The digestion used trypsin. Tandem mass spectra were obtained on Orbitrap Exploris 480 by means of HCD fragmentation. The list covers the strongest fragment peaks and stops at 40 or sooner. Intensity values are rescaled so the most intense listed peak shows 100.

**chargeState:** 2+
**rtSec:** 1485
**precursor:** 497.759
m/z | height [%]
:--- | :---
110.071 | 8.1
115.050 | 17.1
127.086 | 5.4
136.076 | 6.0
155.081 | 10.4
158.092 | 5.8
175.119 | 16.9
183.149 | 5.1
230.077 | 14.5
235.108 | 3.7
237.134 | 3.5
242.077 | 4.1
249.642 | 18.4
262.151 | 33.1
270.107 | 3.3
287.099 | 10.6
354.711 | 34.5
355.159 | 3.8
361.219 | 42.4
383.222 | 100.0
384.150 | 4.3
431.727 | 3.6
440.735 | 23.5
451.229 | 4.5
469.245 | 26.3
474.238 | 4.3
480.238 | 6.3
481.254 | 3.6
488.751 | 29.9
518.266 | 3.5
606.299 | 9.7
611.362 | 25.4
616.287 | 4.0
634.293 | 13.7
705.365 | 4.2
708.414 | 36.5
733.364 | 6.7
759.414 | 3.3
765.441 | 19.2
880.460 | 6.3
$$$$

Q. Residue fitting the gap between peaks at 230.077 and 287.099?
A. For a gap of 57.022, the match is glycine (G), with residue mass 57.021.

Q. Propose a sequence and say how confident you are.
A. GGDGPLHVSR - very strong, 99%

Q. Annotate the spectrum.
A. y7++ 383.222, y3+ 361.219, y6+ 708.414, y6++ 354.711, y2+ 262.151, prec-H2O++ 488.751, y9++ 469.245, y5+ 611.362, y8++ 440.735, y7+ 765.441, b2+ 115.050, y1+ 175.119, b3+ 230.077, b7+ 634.293, b4+ 287.099, internal-GP 155.081, a7+ 606.299, H immonium 110.071, b8+ 733.364, y8+ 880.460, y1-NH3+ 158.092, internal-GP-CO 127.086, b5+ 384.150, a8+ 705.365, b7-H2O+ 616.287, y8-H2O++ 431.727, y4-NH3+ 481.254, internal-HV 237.134, internal-DGP 270.107

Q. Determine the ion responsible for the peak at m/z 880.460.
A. Identity of m/z 880.460: y8+ - the last 8 residues (DGPLHVSR), charge 1+.

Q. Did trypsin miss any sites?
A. No missed sites.

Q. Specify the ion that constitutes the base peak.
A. The peak at m/z 383.222 is assigned to y7++, which represents the last 7 residues (GPLHVSR), charge 2+.